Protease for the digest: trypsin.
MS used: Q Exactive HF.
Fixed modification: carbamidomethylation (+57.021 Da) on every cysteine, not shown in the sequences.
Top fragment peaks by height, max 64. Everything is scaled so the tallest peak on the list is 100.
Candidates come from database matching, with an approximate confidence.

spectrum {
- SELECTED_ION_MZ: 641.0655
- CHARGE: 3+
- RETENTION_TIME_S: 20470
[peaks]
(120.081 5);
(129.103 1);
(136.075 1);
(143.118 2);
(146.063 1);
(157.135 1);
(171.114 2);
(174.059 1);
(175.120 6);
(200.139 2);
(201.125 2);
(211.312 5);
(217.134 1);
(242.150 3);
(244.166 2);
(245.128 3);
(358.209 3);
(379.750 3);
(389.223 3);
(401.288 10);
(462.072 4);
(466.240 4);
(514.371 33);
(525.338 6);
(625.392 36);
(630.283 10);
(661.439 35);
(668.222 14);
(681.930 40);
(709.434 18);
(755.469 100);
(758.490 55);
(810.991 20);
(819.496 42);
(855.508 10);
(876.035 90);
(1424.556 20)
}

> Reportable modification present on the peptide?
Negative.

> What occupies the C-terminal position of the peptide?
Arginine (R).

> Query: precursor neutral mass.
1920.175 Da, obtained as 3 × (m/z − 1.00728).

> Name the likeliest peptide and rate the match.
AVLQFLSIALRPPLLNR
P(correct): 99%

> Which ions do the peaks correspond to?
175.120 y1, 709.434 y6, 525.338 y9^2, 625.392 y11^2, 681.930 y12^2, 755.469 y13^2, 819.496 y14^2, 876.035 y15^2, 171.114 b2, 810.991 y14-NH3^2, 855.508 b8-NH3, 143.118 a2, 201.125 LS internal, 242.150 LQ internal, 389.223 LQF internal, 120.081 imm. F

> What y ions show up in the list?
y1, y6, y9, y11, y12, y13, y14 and y15.

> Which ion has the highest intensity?
That peak, m/z 755.469, is y13^2: the last 13 residues (FLSIALRPPLLNR), charge 2+.

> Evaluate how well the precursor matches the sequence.
Computed m/z 641.0630, giving +3.8 ppm error.